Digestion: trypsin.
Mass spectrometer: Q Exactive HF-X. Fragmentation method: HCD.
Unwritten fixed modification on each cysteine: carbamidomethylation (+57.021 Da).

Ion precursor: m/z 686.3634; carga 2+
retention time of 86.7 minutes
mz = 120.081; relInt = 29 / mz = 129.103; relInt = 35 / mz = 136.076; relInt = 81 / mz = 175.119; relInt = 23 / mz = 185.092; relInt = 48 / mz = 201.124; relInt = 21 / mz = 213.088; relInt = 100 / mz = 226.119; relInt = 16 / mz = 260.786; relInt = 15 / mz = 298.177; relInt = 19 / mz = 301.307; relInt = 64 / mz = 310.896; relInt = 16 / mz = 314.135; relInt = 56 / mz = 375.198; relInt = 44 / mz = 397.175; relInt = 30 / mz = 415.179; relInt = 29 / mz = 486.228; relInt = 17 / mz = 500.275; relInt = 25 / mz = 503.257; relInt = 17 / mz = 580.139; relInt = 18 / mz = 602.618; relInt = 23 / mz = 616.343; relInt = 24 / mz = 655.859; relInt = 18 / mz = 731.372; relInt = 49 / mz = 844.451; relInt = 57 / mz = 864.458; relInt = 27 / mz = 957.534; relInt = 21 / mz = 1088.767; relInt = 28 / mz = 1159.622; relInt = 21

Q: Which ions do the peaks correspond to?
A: 375.198 is y3 +NNK | 503.257 is y4 +Q | 616.343 is y5 +L | 731.372 is y6 +D | 844.451 is y7 +L | 957.534 is y8 +L | 1159.622 is y10 +TT | 213.088 is b2 +PD | 314.135 is b3 +T | 415.179 is b4 +T | 129.103 is y1-H2O | 486.228 is y4-NH3 | 397.175 is b4-H2O | 185.092 is a2

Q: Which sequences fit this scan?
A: PDTTLLDLQNNK
Conf.: 99%

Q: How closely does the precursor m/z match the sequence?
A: m/z (calc) = 686.3594; error = +5.9 ppm.